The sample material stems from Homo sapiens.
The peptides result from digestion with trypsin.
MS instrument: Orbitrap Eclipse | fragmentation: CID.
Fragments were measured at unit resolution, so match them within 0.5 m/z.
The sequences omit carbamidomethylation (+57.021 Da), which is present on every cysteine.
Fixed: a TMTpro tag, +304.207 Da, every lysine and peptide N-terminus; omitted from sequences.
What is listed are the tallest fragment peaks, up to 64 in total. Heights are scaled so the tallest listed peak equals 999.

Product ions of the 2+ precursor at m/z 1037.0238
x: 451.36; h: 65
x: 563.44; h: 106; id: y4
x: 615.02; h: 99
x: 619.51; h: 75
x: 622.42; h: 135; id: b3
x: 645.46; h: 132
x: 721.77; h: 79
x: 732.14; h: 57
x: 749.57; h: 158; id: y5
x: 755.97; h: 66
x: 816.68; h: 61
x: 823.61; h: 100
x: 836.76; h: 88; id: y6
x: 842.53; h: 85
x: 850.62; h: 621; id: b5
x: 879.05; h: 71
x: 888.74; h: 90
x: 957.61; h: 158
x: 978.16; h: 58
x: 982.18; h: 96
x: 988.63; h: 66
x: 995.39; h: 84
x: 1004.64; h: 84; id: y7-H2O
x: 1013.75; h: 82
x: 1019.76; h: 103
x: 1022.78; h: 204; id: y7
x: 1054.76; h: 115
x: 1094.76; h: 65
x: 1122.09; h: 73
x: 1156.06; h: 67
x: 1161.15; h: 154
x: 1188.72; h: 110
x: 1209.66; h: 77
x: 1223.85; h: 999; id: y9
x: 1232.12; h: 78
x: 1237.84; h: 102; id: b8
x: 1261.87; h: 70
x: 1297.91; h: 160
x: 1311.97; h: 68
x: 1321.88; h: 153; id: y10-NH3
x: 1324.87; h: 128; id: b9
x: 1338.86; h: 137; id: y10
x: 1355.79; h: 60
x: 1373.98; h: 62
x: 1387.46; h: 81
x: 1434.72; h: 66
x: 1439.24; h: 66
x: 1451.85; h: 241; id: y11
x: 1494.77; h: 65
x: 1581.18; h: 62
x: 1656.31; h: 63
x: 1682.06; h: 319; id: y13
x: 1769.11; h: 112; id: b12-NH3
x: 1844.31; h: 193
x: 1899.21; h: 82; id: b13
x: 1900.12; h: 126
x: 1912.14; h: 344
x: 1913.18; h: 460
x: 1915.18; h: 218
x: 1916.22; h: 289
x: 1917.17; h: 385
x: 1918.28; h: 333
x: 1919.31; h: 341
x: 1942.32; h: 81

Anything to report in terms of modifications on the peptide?
The answer is no.

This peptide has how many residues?
Its length is 14 residues.

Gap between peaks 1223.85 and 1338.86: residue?
The difference is 115.01, which corresponds to aspartate (D), residue mass 115.03.

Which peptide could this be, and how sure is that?
1) STELDSNWSWFQLR	0.99

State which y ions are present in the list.
y4, y5, y6, y7, y9, y10, y11 and y13.